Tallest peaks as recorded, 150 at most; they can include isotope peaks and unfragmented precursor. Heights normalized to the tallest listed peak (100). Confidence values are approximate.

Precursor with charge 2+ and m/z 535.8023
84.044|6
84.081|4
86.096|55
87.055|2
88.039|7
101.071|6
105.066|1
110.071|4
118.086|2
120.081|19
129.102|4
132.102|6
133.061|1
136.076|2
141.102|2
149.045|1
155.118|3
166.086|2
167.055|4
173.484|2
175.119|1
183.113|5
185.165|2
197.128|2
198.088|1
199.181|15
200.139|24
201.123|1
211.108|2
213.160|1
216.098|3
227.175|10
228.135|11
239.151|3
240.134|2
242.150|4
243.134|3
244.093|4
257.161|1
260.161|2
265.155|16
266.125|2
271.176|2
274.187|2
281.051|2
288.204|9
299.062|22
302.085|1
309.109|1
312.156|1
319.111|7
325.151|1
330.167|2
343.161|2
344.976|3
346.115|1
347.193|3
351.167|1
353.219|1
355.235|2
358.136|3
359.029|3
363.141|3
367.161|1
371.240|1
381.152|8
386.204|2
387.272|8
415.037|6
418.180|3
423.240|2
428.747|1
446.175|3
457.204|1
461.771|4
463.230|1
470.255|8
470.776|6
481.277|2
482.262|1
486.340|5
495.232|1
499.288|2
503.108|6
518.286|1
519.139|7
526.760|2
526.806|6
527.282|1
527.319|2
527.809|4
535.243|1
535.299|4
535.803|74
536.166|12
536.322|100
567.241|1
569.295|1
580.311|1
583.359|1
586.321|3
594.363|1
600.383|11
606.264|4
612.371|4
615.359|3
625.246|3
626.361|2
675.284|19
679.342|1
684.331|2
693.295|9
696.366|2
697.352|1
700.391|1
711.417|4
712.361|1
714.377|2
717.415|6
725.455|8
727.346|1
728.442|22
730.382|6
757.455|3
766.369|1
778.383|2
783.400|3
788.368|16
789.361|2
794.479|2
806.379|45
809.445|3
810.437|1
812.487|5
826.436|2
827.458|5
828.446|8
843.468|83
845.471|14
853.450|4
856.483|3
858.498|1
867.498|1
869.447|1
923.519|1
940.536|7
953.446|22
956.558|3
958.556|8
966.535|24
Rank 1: NLDQNVVRL (prob. 0.99)
Elemental formula: C45H79N15O15
Theoretical neutral mass: 1069.5880 Da
Mass error: +1.9 ppm
Explained intensity: 36%
Bonds covered: 8 of 8
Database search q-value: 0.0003
From protein: Zinc finger protein 251 (ZNF251, Q9BRH9)
Position in protein: 191-199
Precursor neutral mass: 1069.590 Da
What each peak is: 84.044 imm. Q-NH3 | 86.096 imm. L/I | 87.055 a1 | 88.039 imm. D | 101.071 imm. Q | 132.102 y1 | 200.139 a2 | 211.108 b2-NH3 | 228.135 b2 | 271.176 y2-NH3 | 288.204 y2 | 325.151 b3-H2O | 343.161 b3 | 358.136 internal DQN | 387.272 y3 | 457.204 internal DQNV | 470.255 b8²⁺ | 486.340 y4 | 535.803 prec²⁺ | 583.359 y5-NH3 | 600.383 y5 | 684.331 b6 | 711.417 y6-NH3 | 728.442 y6 | 766.369 b7-NH3 | 783.400 b7 | 826.436 y7-NH3 | 843.468 y7 | 956.558 y8
Looks chimeric with: ILQKELSQL/2 at m/z 536.33, with 227.175 b2 | 260.161 y2 | 347.193 y3 | 355.235 b3 | 612.371 b5 | 717.415 y6 | 725.455 b6 | 812.487 b7 | 845.471 y7 | 958.556 y8

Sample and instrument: Taxonomy: Homo sapiens. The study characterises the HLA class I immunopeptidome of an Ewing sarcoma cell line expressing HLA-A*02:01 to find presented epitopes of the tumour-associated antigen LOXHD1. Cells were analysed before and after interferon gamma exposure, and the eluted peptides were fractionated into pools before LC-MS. Recorded for this sample: run type: fraction series; strain: SK-N-MC expressing HLA-A*02:01; material: cells; health: Ewing sarcoma; treatment: untreated; extract: HLA class I peptides (bb7.2 immunoprecipitation); fraction: 10. The samples were not digested with a protease. These spectra were measured on Orbitrap Fusion.